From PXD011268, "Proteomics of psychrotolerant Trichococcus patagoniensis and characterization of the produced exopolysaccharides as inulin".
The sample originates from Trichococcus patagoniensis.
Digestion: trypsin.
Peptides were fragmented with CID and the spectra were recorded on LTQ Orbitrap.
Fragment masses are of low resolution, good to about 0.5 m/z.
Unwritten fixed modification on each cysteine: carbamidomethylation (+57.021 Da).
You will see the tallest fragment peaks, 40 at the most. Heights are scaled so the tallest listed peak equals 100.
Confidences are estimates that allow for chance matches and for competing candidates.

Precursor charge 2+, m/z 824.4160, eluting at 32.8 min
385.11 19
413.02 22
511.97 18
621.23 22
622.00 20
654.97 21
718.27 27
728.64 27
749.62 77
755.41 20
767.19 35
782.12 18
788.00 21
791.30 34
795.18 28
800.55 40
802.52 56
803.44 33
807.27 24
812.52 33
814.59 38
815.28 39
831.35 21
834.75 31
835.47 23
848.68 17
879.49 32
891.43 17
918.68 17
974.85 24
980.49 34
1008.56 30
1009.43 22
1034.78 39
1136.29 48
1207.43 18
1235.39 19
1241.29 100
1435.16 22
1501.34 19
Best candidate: LVEAVAETDEALMEK [0.90]
Molecular formula: C70H118N16O27S
Monoisotopic mass: 1646.8073 Da
Precursor mass error: +6.2 ppm
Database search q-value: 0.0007
From protein: Elongation factor G (fusA, A0A2T5IP98)
Measured neutral mass: 1646.817 Da
Residues the ladder does not order: L1-V2, E3-A4, A6-L12, M13-E14
Peaks accounted for: 1136.29 is y10, 1235.39 is y11, 718.27 is y13^2+, 413.02 is b4, 511.97 is b5, 1241.29 is b12, 1501.34 is b14, 795.18 is b8-18, 385.11 is a4, 815.28 is prec-18^2+